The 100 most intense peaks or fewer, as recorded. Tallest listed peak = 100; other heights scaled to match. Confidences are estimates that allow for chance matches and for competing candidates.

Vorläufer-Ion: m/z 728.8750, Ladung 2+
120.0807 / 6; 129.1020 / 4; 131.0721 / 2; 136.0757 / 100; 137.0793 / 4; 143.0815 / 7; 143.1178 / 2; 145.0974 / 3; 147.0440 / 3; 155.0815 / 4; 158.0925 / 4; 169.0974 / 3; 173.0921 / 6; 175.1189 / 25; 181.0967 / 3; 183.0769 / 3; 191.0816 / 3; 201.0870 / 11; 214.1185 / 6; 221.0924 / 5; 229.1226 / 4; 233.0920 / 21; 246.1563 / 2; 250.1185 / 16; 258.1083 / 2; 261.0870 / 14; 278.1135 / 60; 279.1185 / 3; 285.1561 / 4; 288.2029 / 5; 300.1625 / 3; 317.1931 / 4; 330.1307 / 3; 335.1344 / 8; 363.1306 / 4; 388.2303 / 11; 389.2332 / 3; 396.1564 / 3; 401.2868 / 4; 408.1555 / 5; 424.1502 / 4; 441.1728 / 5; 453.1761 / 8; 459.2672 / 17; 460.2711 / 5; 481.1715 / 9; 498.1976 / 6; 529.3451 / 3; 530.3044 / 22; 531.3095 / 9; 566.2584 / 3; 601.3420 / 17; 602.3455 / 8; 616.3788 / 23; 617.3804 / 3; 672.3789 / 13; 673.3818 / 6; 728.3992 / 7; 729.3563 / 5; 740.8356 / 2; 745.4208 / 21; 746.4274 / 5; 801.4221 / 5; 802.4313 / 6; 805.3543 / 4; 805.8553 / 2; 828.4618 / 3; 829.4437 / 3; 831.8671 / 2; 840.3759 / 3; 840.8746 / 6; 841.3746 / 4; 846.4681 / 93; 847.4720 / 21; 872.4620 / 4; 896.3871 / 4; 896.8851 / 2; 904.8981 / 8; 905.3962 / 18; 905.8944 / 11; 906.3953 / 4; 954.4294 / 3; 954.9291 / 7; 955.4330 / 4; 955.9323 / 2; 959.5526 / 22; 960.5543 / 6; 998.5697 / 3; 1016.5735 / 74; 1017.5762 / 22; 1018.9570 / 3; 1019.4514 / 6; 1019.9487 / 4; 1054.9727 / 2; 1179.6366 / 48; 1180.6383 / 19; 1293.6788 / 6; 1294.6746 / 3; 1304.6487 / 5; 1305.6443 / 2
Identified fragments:
y1+: 175.1189
y2+: 288.2029
y3+: 401.2868
y4+: 529.3451
y5+: 616.3788
y6+: 745.4208
y7+: 846.4681
y8+: 959.5526
y9+: 1016.5735
y10+: 1179.6366
y11+: 1293.6788
b2+: 278.1135
b3+: 441.1728
b4+: 498.1976
y1-NH3+: 158.0925
y7-H2O+: 828.4618
y7-NH3+: 829.4437
y9-H2O+: 998.5697
b2-NH3+: 261.0870
b3-NH3+: 424.1502
b4-NH3+: 481.1715
a2+: 250.1185
int(YG): 221.0924
int(NYG): 335.1344
imm. Y: 136.0757
imm. Y isotope: 137.0793
b2+ isotope: 279.1185
y5+ isotope: 617.3804
y6+ isotope: 746.4274
y7+ isotope: 847.4720
y8+ isotope: 960.5543
y9+ isotope: 1017.5762
y10+ isotope: 1180.6383
y11+ isotope: 1294.6746
ID: YNYGITESQLLR [high]
Molecular formula: C65H101N17O21 | Calculated mass: 1455.7358 Da | Precursor mass error: -0.2 ppm | Matched intensity: 63% | Cleavages seen: 11 of 11 | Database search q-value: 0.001 | Precursor neutral mass: 1455.735 Da | Stretches of unproven order: none

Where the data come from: Recorded for this sample: organism: Undaria pinnatifida; medium: Provasoli enriched seawater; extract: acid-extracted histones, in-gel trypsin digest; method: Orbitrap Astral, data-dependent acquisition. Proteolysis was carried out with trypsin. Acquired with HCD fragmentation.